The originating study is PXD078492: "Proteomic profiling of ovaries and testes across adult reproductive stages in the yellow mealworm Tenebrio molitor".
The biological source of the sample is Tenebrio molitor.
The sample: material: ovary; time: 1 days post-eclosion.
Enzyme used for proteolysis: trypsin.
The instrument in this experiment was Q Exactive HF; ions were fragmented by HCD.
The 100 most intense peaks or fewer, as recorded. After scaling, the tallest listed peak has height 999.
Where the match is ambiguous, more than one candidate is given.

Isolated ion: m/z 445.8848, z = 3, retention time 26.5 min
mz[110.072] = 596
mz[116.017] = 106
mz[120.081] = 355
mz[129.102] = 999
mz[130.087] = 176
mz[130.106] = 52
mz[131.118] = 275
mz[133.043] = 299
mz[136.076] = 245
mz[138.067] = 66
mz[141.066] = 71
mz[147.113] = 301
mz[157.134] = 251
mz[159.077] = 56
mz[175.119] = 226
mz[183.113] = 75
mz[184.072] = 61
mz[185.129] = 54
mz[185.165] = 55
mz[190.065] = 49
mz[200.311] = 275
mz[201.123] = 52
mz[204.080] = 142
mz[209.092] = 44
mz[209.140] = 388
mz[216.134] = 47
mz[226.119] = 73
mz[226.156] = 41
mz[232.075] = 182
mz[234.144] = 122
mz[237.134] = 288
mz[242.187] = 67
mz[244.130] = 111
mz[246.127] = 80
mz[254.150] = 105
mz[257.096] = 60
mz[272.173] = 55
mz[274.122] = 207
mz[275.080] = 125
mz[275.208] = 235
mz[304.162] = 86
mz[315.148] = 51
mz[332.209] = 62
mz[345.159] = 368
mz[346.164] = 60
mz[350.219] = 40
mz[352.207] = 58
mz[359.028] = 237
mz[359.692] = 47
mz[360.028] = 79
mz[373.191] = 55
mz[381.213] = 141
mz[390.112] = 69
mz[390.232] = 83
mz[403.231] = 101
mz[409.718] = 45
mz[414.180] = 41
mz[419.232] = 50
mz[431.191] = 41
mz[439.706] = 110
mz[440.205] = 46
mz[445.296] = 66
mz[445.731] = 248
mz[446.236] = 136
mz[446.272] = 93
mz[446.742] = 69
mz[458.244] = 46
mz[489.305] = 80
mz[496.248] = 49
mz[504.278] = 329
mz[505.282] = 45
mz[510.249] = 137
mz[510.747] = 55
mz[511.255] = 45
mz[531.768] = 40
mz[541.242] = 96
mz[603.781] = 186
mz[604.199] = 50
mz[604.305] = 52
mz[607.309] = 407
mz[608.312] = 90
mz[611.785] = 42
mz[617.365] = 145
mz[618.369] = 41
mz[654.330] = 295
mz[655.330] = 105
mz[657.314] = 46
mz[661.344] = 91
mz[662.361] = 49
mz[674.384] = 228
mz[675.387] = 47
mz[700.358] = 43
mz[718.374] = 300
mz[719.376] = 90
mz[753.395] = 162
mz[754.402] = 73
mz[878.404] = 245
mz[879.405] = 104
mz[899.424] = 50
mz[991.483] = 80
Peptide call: LC[Carbamidomethyl]ALC[Carbamidomethyl]GGDVDKK 99%
Elemental formula: C54H94N16O19S2; Calculated monoisotopic mass: 1334.6323 Da; Backbone bonds with an ion: 10 of 11; Neutral mass: 1334.633 Da; Residues whose order the peaks leave open: G7-D8
Fragment matches:
  129.102 y1-H2O
  130.087 y1-NH3
  130.106 y1-H2O+i
  133.043 imm. C(cam)
  147.113 y1
  246.127 a2
  274.122 b2
  275.080 internal-C[Carbamidomethyl]GG
  275.208 y2
  345.159 b3
  346.164 b3+i
  359.692 y7^2
  390.232 y3
  431.191 y8-NH3^2
  439.706 y8^2
  440.205 y8^2+i
  458.244 b4
  489.305 y4
  496.248 y9^2
  531.768 y10^2
  611.785 y11^2
  661.344 y6
  700.358 y7-H2O
  718.374 y7
  719.376 y7+i
  878.404 y8
  879.405 y8+i
  991.483 y9
Further peaks fit a co-eluting peptide: HVLC[Carbamidomethyl]FSK/2 at m/z 445.73, with y2 234.144, b2 237.134, b3 350.219, y3 381.213, b4 510.249, y4 541.242, y5 654.330, b5 657.314, y6 753.395